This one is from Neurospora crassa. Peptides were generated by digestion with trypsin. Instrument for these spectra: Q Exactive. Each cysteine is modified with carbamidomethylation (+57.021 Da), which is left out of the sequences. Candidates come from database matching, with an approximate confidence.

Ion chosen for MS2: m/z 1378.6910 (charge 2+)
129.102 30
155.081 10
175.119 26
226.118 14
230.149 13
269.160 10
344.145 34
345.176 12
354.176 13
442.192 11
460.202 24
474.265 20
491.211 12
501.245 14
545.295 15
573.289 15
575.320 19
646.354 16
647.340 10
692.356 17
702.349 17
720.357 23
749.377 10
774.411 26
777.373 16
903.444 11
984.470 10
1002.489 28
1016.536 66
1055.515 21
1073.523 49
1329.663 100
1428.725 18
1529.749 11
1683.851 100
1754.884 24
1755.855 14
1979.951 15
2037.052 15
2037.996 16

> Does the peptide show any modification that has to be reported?
Modifications to report: none.

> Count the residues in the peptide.
27 residues long.

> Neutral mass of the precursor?
The value is 2755.367 Da, the product of (m/z − 1.00728) and 2.

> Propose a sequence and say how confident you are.
TKDDLFGPGAAPGTVPTDLEQATGLER
How sure: very strong

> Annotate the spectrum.
175.119 → y1
474.265 → y4
575.320 → y5
646.354 → y6
774.411 → y7
903.444 → y8
1016.536 → y9
1329.663 → y12
1428.725 → y13
1683.851 → y16
1754.884 → y17
2037.052 → y21
230.149 → b2
345.176 → b3
460.202 → b4
573.289 → b5
720.357 → b6
777.373 → b7
1002.489 → b10
1073.523 → b11
442.192 → b4-H2O
702.349 → b6-H2O
984.470 → b10-H2O
1055.515 → b11-H2O
545.295 → a5
692.356 → a6
749.377 → a7
155.081 → int. GP
226.118 → int. PGA
344.145 → int. DDL
491.211 → int. DDLF

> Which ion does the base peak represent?
m/z 1329.663 is y12: the last 12 residues (PTDLEQATGLER), charge 1+.

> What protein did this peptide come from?
Cytochrome c oxidase subunit 4, mitochondrial (cox-4, P06809), residues 49 to 75.